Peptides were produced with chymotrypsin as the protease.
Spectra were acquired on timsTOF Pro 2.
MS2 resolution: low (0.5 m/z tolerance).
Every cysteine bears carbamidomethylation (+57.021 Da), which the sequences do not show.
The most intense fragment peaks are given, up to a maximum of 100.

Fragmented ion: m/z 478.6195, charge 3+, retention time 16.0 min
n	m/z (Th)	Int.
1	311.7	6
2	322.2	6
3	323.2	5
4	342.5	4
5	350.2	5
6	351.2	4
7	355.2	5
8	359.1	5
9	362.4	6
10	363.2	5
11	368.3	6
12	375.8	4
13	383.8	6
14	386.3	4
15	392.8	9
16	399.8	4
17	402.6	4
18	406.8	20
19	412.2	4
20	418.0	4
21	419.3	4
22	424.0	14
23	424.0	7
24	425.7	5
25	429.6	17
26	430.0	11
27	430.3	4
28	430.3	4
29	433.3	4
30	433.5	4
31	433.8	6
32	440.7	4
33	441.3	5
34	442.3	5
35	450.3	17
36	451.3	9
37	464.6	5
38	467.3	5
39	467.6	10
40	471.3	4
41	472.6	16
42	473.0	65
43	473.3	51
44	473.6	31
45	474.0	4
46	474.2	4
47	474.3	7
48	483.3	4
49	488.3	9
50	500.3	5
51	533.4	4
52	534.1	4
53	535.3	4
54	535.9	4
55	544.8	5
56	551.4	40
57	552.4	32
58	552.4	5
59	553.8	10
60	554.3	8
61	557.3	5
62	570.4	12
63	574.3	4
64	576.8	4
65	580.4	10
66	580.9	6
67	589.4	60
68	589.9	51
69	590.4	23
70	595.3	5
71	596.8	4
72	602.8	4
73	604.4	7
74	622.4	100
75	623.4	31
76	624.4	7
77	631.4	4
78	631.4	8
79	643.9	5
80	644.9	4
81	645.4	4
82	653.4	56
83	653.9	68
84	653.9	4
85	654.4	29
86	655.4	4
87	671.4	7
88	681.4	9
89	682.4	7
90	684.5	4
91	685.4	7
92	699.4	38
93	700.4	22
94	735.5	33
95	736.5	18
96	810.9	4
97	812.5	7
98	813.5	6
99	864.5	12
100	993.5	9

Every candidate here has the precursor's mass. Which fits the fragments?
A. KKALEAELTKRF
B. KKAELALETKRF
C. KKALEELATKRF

Candidate C. For the b and y ions, the match counts are 12 for A, 10 for B and 20 for C.

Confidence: very high
Interpreted peaks: 322.2 = y2+, 450.3 = y3+, 551.4 = y4+, 622.4 = y5+, 735.5 = y6+, 368.3 = y6++, 864.5 = y7+, 993.5 = y8+, 553.8 = y9++, 589.4 = y10++, 653.4 = y11++, 441.3 = b4+, 570.4 = b5+, 699.4 = b6+, 812.5 = b7+, 406.8 = b7++, 533.4 = y4-H2O+, 604.4 = y5-H2O+, 488.3 = y8-H2O++, 580.4 = y10-H2O++, 681.4 = b6-H2O+, 424.0 = y7-H2O++ or b11+++, 473.0 = p-H2O+++, 623.4 = y5+ iso1, 700.4 = b6+ iso1, 736.5 = y6+ iso1